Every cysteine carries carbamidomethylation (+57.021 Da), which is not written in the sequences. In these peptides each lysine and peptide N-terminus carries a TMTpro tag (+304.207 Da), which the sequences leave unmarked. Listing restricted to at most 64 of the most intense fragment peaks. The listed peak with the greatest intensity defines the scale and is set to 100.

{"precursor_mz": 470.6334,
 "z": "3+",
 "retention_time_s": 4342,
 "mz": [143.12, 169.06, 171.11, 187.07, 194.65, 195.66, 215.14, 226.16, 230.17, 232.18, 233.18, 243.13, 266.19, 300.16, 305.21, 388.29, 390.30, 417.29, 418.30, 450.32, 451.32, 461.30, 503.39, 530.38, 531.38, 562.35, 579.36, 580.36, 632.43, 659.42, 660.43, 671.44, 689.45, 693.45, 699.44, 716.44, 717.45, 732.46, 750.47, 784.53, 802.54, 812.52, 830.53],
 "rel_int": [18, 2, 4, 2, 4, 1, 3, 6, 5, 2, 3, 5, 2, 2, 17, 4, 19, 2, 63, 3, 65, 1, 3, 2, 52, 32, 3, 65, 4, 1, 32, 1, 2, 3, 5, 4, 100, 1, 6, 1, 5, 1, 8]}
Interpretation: ILEGLEK
Confidence: very likely
Also possible: LLEGIEK [long shot]
PTMs: only the fixed ones
Calculated mass: 1408.8787 Da
Error: -0.2 ppm
Matched intensity: 93%
Measured neutral mass: 1408.878 Da
Order not fixed by the main ion series: none
Peaks accounted for (top candidate): b4 at 717.45; y2 at 580.36; y1 at 451.32; b1 at 418.30; b2 at 531.38; y2-H2O at 562.35; b3 at 660.43; a1 at 390.30; internal GL-CO at 143.12; whole tag at 305.21; b5 at 830.53; y4 at 750.47; y1 2+ at 226.16; a5 at 802.54; internal LE at 243.13; b4-H2O at 699.44; a3 at 632.43; internal GL at 171.11; internal LE-CO at 215.14; y3 at 693.45; a2 at 503.39; internal LEG at 300.16; a4 at 689.45; internal EG-H2O at 169.06; internal EG at 187.07; y4-H2O at 732.46; b5-H2O at 812.52

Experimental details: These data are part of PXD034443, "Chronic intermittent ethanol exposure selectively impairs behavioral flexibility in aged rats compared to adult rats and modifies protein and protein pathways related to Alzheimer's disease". The sample was prepared from Rattus norvegicus. Proteolysis: trypsin. Instrument used: Q Exactive HF.